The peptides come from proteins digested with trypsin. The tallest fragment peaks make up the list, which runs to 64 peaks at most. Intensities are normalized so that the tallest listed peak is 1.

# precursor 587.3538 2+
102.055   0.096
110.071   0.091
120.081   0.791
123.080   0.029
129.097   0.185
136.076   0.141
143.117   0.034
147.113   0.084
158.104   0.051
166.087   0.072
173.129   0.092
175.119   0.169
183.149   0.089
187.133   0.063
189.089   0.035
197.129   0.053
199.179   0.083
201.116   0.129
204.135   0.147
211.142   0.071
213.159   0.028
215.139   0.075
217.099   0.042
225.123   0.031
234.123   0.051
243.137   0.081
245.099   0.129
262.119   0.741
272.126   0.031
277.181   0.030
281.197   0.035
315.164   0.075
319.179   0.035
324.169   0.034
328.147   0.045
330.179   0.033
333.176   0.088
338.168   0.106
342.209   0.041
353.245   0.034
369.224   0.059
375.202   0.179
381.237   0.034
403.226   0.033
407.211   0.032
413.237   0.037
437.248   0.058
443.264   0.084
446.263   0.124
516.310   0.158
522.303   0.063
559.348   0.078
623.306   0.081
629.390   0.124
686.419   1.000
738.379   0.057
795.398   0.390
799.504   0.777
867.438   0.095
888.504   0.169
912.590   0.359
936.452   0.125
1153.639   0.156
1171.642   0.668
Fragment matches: 175.12 (y1); 403.23 (y3); 516.31 (y4); 629.39 (y5); 686.42 (y6); 799.50 (y7); 912.59 (y8); 262.12 (b2); 375.20 (b3); 234.12 (a2); 120.08 (immonium F)
Putative peptide: FNIIGLILDR, probability 0.80 or NFLLLGLLDR, probability 0.20
Neutral mass: 1172.693 Da